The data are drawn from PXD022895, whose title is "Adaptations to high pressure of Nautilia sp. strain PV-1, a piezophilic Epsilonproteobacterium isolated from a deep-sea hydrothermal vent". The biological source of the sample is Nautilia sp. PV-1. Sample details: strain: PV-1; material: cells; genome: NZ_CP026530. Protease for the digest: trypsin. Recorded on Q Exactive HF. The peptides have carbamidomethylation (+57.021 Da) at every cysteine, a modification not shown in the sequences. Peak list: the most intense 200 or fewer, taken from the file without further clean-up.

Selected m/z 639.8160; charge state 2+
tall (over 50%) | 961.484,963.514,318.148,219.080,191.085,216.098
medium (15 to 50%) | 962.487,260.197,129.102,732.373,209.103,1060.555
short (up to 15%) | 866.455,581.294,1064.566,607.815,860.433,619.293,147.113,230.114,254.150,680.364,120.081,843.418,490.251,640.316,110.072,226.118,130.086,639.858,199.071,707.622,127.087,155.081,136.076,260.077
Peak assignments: 129.102 = y(1)-H2O, 130.086 = y(1)-NH3, 147.113 = y(1), 155.081 = b(2)-CH4SO, 191.085 = a(2), 219.080 = b(2), 230.114 = internal-TQ, 254.150 = b(3)-CH4SO, 260.197 = y(2), 318.148 = b(3), 490.251 = y(4), 607.815 = p-CH4SO^2+, 619.293 = y(5), 732.373 = y(6), 860.433 = y(7), 961.484 = y(8), 962.487 = y(8) iso1, 1060.555 = y(9)
Proposed peptide: M[+15.9949]AVTQIEDDLK
Reliability: 0.99
Modified residues: oxidation on M1; Formula: C53H91N13O21S; Error: +0.1 ppm; Share of listed intensity explained: 63%; Cleavages seen: 8 of 10; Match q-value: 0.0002; Order taken from the database: M1-A2
Likely also present: NTTPSVVAFTDK, 2+, precursor 640.33. Ions: 216.098 = b(2), 581.294 = y(5), 680.364 = y(6), 866.455 = y(8), 963.514 = y(9), 1064.566 = y(10)